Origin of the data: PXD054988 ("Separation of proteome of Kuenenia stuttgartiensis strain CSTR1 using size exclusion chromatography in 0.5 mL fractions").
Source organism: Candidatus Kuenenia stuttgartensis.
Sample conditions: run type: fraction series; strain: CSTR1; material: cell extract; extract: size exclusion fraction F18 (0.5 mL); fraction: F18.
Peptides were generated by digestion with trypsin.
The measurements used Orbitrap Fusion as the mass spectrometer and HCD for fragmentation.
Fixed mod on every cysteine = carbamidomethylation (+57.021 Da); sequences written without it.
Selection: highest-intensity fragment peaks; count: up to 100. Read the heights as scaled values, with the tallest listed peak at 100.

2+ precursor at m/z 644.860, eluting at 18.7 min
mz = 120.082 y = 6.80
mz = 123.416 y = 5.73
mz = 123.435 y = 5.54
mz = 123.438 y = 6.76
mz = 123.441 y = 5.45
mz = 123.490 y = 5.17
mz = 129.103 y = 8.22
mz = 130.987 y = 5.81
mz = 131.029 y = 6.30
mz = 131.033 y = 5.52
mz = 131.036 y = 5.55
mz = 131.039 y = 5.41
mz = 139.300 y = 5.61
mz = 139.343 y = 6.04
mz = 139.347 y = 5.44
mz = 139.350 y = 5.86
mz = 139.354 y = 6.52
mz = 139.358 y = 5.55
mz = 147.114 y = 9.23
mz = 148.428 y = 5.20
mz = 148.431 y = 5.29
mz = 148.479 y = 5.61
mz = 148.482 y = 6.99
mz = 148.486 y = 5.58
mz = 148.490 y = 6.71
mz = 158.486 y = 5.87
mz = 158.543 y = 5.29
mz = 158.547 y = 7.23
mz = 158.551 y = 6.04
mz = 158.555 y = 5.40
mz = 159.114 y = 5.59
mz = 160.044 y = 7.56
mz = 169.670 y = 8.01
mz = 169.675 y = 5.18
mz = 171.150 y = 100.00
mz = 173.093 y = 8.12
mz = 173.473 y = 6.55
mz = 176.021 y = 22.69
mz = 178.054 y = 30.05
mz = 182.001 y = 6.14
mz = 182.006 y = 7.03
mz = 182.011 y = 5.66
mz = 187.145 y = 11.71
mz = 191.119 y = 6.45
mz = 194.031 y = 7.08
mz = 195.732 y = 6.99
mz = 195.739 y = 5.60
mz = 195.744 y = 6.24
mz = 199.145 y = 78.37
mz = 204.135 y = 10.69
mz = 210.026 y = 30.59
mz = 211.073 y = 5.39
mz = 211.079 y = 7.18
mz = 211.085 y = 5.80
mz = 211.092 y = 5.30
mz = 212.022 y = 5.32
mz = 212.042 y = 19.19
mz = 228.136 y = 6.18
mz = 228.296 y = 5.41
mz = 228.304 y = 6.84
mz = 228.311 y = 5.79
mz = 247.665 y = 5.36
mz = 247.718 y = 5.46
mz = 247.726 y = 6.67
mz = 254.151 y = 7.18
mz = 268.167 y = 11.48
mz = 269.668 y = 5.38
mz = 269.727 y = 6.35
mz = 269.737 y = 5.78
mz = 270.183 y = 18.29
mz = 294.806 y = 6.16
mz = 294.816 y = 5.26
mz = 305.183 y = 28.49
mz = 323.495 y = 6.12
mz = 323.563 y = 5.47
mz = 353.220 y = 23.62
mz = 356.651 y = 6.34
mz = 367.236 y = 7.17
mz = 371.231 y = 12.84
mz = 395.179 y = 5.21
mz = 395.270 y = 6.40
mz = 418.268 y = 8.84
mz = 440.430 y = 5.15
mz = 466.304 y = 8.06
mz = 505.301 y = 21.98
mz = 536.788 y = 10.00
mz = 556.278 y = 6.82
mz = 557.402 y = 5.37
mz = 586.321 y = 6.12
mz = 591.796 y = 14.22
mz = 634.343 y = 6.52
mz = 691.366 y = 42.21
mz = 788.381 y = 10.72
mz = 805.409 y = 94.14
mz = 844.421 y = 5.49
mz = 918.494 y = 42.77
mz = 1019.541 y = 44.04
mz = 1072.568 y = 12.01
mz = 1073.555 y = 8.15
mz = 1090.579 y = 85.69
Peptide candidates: not identified
Measured neutral mass: 1287.705 Da